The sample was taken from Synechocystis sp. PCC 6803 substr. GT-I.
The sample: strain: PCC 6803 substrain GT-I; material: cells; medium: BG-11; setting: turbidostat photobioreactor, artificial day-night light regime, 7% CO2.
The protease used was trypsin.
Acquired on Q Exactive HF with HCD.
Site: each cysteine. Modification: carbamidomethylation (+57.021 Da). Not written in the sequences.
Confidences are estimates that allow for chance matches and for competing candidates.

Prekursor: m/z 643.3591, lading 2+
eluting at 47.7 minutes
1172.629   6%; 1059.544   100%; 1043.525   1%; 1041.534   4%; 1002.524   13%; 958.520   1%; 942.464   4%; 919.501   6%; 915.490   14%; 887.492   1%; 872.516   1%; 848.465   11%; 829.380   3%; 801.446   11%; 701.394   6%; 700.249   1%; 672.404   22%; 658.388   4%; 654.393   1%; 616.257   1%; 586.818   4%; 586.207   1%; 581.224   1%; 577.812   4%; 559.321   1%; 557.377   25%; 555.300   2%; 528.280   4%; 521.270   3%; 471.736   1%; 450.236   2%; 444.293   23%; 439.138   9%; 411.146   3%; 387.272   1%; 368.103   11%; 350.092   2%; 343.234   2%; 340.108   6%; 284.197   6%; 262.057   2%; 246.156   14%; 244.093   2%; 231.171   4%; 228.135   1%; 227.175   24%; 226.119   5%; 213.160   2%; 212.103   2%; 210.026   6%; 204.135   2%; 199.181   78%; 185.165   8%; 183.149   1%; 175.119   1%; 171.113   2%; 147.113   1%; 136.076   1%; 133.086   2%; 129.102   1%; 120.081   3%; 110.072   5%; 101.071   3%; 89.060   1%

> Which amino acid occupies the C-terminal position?
Valine [V].

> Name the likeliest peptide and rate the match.
LLGSNEDIGRLV
Estimated probability: 0.99

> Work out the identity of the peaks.
- internal-LG, 171.113
- a2, 199.181
- y2-18, 213.160
- b2, 227.175
- y2, 231.171
- internal-NE, 244.093
- b3, 284.197
- y3, 387.272
- y4, 444.293
- y10-18(2+), 521.270
- b10(2+), 528.280
- y5, 557.377
- y11-18(2+), 577.812
- y11(2+), 586.818
- y6-18, 654.393
- y6, 672.404
- y7, 801.446
- y8, 915.490
- y9, 1002.524
- y10-18, 1041.534
- y10, 1059.544
- y11, 1172.629

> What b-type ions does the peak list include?
b2, b3 and b10.

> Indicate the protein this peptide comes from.
Sll0493 protein (sll0493, Q55496), residues 217 to 228.

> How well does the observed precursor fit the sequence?
Taking 643.3592 as the calculated m/z, the error equals -0.1 ppm.

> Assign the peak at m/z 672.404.
mz=672.404; ion=y6; description=the last 6 residues (DIGRLV), charge 1+